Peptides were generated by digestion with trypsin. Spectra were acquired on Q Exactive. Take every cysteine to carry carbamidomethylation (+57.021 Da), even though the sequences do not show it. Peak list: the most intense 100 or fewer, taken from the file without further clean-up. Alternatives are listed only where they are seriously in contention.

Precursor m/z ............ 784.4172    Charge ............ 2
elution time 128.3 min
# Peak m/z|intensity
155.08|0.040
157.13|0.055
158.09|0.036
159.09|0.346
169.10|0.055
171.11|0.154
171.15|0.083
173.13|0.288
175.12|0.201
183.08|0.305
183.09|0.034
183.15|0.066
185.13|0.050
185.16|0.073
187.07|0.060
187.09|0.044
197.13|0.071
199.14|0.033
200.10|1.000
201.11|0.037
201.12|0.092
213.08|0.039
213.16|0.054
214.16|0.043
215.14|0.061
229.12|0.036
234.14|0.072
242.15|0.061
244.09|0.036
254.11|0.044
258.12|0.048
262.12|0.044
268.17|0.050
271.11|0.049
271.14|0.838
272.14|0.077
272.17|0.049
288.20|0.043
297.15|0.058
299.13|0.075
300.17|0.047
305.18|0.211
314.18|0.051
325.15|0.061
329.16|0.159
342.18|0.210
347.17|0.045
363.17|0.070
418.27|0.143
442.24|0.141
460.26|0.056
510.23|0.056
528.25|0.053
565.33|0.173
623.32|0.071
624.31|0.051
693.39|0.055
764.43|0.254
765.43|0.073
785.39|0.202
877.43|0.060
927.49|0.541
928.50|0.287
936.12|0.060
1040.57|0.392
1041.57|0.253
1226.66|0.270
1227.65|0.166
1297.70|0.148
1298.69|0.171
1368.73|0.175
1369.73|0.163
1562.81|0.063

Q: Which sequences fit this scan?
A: {"AQAAWLYAQFIASK": "near certain, 99%"}

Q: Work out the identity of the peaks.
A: 157.13 = int. IA-28, 159.09 = imm. W, 183.08 = b2-17, 185.13 = int. IA, 200.10 = b2, 201.11 = b2 isotope, 234.14 = y2, 254.11 = b3-17, 258.12 = int. AW, 271.14 = b3, 272.14 = b3 isotope, 300.17 = int. WL, 305.18 = y3, 325.15 = b4-17, 329.16 = int. AAW, 342.18 = b4, 347.17 = int. AQF, 363.17 = int. YAQ, 418.27 = y4, 442.24 = int. AAWL, 460.26 = int. AQFI, 510.23 = int. YAQF, 528.25 = b5, 565.33 = y5, 624.31 = b6-17, 693.39 = y6, 764.43 = y7, 765.43 = y7 isotope, 927.49 = y8, 928.50 = y8 isotope, 1040.57 = y9, 1041.57 = y9 isotope, 1226.66 = y10, 1297.70 = y11, 1368.73 = y12, 1369.73 = y12 isotope

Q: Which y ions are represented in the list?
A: y2, y3, y4, y5, y6, y7, y8, y9, y10, y11 and y12.

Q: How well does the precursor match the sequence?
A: Against the calculated m/z of 784.4170, the error is +0.2 ppm.